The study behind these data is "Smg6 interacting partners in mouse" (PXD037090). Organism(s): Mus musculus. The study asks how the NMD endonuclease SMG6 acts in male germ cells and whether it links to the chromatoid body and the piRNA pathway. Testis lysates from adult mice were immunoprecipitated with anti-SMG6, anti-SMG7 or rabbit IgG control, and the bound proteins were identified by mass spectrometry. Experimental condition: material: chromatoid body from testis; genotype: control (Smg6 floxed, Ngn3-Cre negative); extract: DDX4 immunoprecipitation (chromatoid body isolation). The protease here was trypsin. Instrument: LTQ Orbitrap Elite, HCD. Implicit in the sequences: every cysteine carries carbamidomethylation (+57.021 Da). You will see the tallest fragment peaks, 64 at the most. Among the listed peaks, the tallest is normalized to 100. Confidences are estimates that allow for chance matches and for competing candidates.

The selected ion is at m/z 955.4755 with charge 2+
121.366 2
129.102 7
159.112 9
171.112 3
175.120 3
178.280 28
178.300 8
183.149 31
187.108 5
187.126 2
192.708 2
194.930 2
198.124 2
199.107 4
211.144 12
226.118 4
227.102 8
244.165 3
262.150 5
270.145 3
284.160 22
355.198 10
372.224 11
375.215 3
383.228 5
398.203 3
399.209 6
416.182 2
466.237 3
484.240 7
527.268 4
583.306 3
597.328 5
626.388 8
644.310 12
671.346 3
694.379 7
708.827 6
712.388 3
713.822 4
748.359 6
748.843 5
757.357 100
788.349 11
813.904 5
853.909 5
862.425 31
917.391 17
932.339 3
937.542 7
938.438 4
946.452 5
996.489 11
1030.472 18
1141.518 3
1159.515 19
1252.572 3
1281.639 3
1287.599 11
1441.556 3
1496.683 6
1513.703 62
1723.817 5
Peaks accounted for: 159.112 (a2) | 175.120 (y1) | 183.149 (int PI-CO) | 187.108 (b2) | 211.144 (int PI) | 227.102 (int PE) | 262.150 (y2) | 284.160 (b3) | 355.198 (int PEK) | 399.209 (y3) | 484.240 (int PEKE) | 527.268 (y4) | 597.328 (int PEKEI) | 644.310 (y10²⁺) | 694.379 (int PIPEKE) | 708.827 (y11²⁺) | 748.359 (y12-H2O²⁺) | 748.843 (y12-NH3²⁺) | 757.357 (y12²⁺) | 788.349 (y6) | 813.904 (y13²⁺) | 853.909 (y14-NH3²⁺) | 862.425 (y14²⁺) | 917.391 (y7) | 1030.472 (y8) | 1141.518 (y9-H2O) | 1159.515 (y9) | 1287.599 (y10) | 1496.683 (y12-NH3) | 1513.703 (y12)
Peptide: SVPIPEKEIECTQHSR
Estimated probability: 0.99
Backbone bonds with an ion: 13 of 15
Protein match: Serine/threonine-protein kinase 31 (Stk31, Q99MW1)
Order not fixed by the main ion series: S1-V2, C11-T12
Likely interfering peptide: TPAQSGAWDPNNPNTPSR/2 at m/z 955.44, with 199.107 (b2) | 270.145 (b3) | 398.203 (b4) | 671.346 (y6) | 996.489 (y9)